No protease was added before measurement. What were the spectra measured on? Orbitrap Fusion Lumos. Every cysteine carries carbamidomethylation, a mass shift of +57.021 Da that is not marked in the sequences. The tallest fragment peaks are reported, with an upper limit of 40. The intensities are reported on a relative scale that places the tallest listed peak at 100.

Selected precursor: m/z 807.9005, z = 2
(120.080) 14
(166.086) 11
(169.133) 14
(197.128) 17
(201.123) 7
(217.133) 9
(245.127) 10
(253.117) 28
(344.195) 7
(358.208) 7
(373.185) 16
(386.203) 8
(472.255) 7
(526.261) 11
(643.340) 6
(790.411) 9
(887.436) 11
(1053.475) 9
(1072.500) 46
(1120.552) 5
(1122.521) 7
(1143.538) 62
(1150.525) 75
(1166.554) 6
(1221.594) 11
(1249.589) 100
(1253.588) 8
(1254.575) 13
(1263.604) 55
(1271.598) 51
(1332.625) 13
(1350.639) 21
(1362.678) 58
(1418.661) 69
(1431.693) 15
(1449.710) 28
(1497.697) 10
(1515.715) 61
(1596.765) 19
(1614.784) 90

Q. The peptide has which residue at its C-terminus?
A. F (phenylalanine).

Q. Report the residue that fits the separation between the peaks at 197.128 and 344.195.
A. The spacing of 147.067 matches phenylalanine (F), whose residue mass is 147.068.

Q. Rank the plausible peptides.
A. VPFQAGSRNYELSF (99%)

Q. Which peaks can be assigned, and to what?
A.
120.080  immonium F
166.086  y(1)
169.133  a(2)
197.128  b(2)
201.123  internal LS
217.133  internal PF-CO
245.127  internal PF
253.117  y(2)
344.195  b(3)
373.185  internal PFQ
472.255  b(4)
526.261  b(5)-NH3
1072.500  y(9)
1120.552  b(10)
1143.538  y(10)
1221.594  a(11)
1249.589  b(11)
1253.588  y(11)-H2O
1254.575  y(11)-NH3
1271.598  y(11)
1362.678  b(12)
1418.661  y(12)
1431.693  b(13)-H2O
1449.710  b(13)
1497.697  y(13)-H2O
1515.715  y(13)
1614.784  parent

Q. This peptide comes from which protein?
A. Zinc finger CCCH-type antiviral protein 1 (ZC3HAV1, Q7Z2W4, Homo sapiens), residues 650 to 663.